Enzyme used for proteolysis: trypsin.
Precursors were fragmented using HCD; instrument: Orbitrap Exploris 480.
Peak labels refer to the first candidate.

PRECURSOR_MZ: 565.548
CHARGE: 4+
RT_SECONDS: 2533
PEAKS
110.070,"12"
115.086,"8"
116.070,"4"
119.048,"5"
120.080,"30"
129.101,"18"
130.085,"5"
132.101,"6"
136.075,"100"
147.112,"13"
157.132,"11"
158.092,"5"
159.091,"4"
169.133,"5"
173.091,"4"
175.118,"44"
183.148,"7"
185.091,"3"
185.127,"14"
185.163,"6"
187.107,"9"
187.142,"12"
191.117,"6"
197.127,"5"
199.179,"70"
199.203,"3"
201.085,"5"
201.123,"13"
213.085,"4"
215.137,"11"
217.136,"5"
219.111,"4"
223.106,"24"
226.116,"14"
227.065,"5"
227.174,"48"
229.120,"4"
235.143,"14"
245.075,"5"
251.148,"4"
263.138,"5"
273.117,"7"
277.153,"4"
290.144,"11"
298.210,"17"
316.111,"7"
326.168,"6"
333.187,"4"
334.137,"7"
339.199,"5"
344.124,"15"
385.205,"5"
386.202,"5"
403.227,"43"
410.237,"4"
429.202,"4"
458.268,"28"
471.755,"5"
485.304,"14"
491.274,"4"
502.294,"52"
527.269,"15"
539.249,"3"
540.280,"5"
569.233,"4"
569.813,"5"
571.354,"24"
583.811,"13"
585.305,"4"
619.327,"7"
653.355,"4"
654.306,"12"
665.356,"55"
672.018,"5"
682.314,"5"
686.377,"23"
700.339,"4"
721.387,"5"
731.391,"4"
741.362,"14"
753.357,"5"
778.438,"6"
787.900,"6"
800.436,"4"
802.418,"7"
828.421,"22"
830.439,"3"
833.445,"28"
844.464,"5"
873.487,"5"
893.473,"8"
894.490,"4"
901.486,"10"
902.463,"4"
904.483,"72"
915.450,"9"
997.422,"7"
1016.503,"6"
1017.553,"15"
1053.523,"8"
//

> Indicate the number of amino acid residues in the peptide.
It contains 19 residues.

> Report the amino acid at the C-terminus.
Arginine, i.e. R.

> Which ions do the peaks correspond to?
y1 (175.118), y2 (290.144), y3 (403.227), y4 (502.294), y5 (665.356), y6 (778.438), y7 (893.473), b2++ (129.101), b4 (485.304), b7 (828.421), b9 (1053.523), b9++ (527.269), b10++ (583.811), b11++ (619.327), b13++ (741.362), y1-NH3 (158.092), y2-NH3 (273.117), y3-NH3 (386.202), internal AED (316.111), internal EVP (326.168), internal PQL (339.199), internal PMD (344.124), internal PQLA (410.237), internal PMDPQ (569.233), internal PQLAED (654.306), internal PMDPQL (682.314), Imm-Y (136.075)

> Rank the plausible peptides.
KKEVPMDPQLAEDIYVLDR
Match confidence: firm, 99%

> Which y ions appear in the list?
y1, y2, y3, y4, y5, y6 and y7.

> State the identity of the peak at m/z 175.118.
Assignment for m/z 175.118: y1, i.e. the last residue (R), charge 1+.

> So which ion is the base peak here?
The peak at m/z 136.075 is Imm-Y: the immonium ion of tyrosine.

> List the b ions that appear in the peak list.
b2, b4, b7, b9, b10, b11 and b13.